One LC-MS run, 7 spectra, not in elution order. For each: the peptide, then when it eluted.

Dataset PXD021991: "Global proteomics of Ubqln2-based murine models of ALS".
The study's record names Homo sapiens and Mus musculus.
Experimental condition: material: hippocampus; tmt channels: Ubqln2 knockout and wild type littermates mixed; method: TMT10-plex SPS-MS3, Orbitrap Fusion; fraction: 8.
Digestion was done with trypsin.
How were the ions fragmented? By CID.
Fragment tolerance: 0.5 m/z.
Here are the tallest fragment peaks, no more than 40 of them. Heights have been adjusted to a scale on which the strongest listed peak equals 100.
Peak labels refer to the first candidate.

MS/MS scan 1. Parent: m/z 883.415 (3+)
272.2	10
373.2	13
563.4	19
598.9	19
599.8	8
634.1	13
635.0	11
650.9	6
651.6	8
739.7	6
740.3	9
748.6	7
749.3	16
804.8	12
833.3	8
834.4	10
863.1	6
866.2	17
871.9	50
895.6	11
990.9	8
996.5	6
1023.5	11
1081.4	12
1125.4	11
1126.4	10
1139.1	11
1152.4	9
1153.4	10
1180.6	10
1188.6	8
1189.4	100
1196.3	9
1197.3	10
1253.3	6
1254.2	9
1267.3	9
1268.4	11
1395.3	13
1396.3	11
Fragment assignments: 272.2 -> y2; 373.2 -> y3; 651.6 -> y5; 895.6 -> y7; 1023.5 -> y8; 1152.4 -> y9; 1253.3 -> y10; 833.3 -> b6; 996.5 -> b7; 1125.4 -> b8; 563.4 -> b8++; 598.9 -> b9++; 749.3 -> b12++; 1081.4 -> b17++; 1189.4 -> b19++; 1126.4 -> b8 13C
Best hit: (+229.16)-VGQGYVYEAAQTEQDEYDTPR
Conf.: high
Also possible: n/a
Recorded at 95.6 min

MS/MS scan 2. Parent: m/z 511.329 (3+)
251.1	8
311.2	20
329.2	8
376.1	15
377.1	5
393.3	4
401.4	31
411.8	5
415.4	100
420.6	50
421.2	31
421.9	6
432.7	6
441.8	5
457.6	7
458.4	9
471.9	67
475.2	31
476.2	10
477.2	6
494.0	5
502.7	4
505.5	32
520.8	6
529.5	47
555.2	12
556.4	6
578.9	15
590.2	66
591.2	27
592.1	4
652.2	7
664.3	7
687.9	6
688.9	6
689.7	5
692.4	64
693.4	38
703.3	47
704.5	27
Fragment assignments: 376.1 -> y1; 475.2 -> y2; 590.2 -> y3; 703.3 -> y4; 420.6 -> y5++; 329.2 -> b1; 555.2 -> b3; 692.4 -> b4; 415.4 -> b5++; 471.9 -> b6++; 529.5 -> b7++; 578.9 -> b8++; 505.5 -> prec-H2O+++; 377.1 -> y1 13C; 476.2 -> y2 13C; 591.2 -> y3 13C; 704.5 -> y4 13C
Best hit: (+229.16)-VLLHHLDVK(+229.16)
Conf.: high
Also possible: n/a
Recorded at 94.5 min

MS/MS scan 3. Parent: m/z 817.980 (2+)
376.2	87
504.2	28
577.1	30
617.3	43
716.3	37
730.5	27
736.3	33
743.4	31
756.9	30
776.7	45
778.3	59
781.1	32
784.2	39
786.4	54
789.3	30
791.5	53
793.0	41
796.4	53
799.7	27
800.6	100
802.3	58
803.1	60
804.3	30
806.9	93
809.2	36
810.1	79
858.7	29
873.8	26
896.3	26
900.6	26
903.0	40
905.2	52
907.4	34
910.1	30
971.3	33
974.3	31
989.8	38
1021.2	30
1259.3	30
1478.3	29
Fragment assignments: 376.2 -> y1; 504.2 -> y2; 617.3 -> y3; 730.5 -> y4; 858.7 -> y5; 577.1 -> b3; 809.2 -> prec-H2O++
Best hit: (+229.16)-FAEAEQIIQK(+229.16)
Conf.: high
Also possible: n/a
Recorded at 126.7 min

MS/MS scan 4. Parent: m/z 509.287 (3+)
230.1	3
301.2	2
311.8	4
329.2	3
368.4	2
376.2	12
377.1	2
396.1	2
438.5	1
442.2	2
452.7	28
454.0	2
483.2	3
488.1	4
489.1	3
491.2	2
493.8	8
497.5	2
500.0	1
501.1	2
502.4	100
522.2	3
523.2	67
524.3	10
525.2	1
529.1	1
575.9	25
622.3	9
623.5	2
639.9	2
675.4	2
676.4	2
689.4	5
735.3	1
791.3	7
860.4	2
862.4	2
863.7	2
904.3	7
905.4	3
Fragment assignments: 376.2 -> y1; 523.2 -> y2; 622.3 -> y3; 311.8 -> y3++; 368.4 -> y4++; 791.3 -> b5; 904.3 -> b6; 452.7 -> b6++; 502.4 -> b7++; 575.9 -> b8++; 377.1 -> y1 13C; 524.3 -> y2 13C; 623.5 -> y3 13C; 905.4 -> b6 13C
Best hit: (+229.16)-EC(+57.02)SGQLVFK(+229.16)
Conf.: high
Also possible: n/a
Recorded at 87.6 min

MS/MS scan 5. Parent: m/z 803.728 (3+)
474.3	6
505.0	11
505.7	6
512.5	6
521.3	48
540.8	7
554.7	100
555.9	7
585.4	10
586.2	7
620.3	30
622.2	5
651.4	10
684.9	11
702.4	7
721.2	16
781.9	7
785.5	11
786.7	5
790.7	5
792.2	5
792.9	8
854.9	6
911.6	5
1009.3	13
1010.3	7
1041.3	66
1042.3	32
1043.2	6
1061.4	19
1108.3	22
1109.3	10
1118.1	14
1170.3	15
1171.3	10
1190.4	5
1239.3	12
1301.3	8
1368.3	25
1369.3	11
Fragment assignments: 474.3 -> y3; 1041.3 -> y8; 521.3 -> y8++; 1170.3 -> y9; 585.4 -> y9++; 1301.3 -> y10; 651.4 -> y10++; 622.2 -> b3; 721.2 -> b4; 1009.3 -> b6; 505.0 -> b6++; 1108.3 -> b7; 554.7 -> b7++; 1239.3 -> b8; 620.3 -> b8++; 1368.3 -> b9; 684.9 -> b9++; 1061.4 -> b15++; 1118.1 -> b16++; 1010.3 -> b6 13C; 1042.3 -> y8 13C; 1109.3 -> b7 13C; 1171.3 -> y9 13C; 1369.3 -> b9 13C
Best hit: (+229.16)-TYQVC(+57.02)QVMEPNQNNWLR
Conf.: high
Also possible: n/a
Recorded at 130.3 min

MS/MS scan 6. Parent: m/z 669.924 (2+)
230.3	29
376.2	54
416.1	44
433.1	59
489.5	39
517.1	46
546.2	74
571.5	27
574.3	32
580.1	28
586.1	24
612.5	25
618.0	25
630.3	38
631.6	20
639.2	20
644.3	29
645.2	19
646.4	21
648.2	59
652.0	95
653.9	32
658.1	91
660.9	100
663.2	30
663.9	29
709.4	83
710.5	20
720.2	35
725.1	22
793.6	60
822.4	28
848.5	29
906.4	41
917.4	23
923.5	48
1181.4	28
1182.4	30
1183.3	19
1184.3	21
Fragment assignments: 376.2 -> y1; 433.1 -> y2; 546.2 -> y3; 709.4 -> y4; 822.4 -> y5; 923.5 -> y6; 416.1 -> b2; 517.1 -> b3; 630.3 -> b4; 906.4 -> b6; 660.9 -> prec-H2O++; 710.5 -> y4 13C
Best hit: (+229.16)-SVTIYLGK(+229.16)
Conf.: high
Also possible: n/a
Recorded at 114.5 min

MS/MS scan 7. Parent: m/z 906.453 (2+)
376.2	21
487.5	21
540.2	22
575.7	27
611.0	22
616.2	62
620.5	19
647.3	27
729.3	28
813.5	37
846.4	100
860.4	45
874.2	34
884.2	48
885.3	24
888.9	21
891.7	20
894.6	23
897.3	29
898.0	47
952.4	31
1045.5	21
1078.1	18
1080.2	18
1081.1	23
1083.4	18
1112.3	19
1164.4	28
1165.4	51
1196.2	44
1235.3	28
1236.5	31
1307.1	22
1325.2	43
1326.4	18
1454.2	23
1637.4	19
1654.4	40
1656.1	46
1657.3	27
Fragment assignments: 952.4 -> y8; 1083.4 -> y9; 1196.2 -> y10; 1325.2 -> y11; 616.2 -> b3; 729.3 -> b4; 860.4 -> b5; 1045.5 -> b7; 897.3 -> prec-H2O++; 1326.4 -> y11 13C
Best hit: (+229.16)-QEELMGQVNTFMR
Conf.: high
Also possible: n/a
Recorded at 124.1 min